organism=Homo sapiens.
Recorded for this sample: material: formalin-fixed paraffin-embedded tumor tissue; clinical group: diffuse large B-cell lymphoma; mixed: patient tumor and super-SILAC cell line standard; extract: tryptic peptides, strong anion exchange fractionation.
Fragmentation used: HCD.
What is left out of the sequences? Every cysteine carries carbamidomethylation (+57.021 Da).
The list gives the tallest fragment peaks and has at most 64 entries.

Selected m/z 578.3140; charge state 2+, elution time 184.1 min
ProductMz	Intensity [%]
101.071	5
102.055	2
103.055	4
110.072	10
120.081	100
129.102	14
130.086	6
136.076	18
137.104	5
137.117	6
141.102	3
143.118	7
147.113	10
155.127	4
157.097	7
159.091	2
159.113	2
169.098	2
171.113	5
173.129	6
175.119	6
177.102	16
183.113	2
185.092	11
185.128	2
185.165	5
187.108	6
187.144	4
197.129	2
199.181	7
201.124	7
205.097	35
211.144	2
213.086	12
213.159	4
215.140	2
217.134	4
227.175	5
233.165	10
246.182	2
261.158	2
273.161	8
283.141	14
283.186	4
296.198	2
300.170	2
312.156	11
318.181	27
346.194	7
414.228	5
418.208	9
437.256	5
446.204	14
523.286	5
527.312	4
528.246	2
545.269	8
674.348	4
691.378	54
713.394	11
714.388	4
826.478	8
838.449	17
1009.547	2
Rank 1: FGLFPANYVK
Reliability: very strong, 99%
Elemental formula: C58H82N12O13; Monoisotopic mass: 1154.6124 Da; Precursor error: +0.9 ppm; Species: Homo sapiens; Neutral mass: 1154.613 Da
Matched peaks:
120.081 → Imm-F
129.102 → y1-H2O
130.086 → y1-NH3
136.076 → Imm-Y
141.102 → internal PA-CO
143.118 → internal GL-CO
147.113 → y1
169.098 → internal PA
171.113 → internal GL
177.102 → a2
205.097 → b2
233.165 → internal LF-CO
246.182 → y2
261.158 → internal LF
283.141 → internal PAN
300.170 → b3-H2O
318.181 → b3
346.194 → y6(2+)
446.204 → internal PANY
523.286 → y4
545.269 → internal PANYV
674.348 → y6-NH3
691.378 → y6
838.449 → y7